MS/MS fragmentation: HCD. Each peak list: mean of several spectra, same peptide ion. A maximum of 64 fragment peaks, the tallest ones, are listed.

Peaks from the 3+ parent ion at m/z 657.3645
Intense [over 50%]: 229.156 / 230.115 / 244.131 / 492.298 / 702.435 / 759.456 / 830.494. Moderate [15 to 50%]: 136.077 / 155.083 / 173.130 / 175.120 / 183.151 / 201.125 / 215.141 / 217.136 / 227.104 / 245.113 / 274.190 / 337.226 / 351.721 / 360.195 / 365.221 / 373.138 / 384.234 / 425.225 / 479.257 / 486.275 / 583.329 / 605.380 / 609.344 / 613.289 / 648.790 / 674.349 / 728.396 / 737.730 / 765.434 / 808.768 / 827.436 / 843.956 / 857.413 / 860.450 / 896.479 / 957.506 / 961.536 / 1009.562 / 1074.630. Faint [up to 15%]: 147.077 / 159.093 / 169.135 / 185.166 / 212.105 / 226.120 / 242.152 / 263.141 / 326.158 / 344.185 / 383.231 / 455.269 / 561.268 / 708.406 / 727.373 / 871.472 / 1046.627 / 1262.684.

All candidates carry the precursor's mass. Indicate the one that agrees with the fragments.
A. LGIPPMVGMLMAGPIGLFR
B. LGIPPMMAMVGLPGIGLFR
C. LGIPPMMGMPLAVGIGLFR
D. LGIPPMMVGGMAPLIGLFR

The answer is LGIPPMVGMLMAGPIGLFR, option A. Matched b and y ions by option: 15 for A, 6 for B, 5 for C and 7 for D.

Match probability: 99%
Peaks accounted for: 175.120 y1; 226.120 internal-AGP; 326.158 internal-PPM; 351.721 y6++; 365.221 internal-GIPP; 425.225 internal-PPMV; 492.298 y4; 605.380 y5; 609.344 b6; 613.289 internal-PPMVGM; 702.435 y6; 759.456 y7; 765.434 b8; 830.494 y8; 843.956 y16++; 896.479 b9; 961.536 y9; 1009.562 b10; 1074.630 y10; 1262.684 y12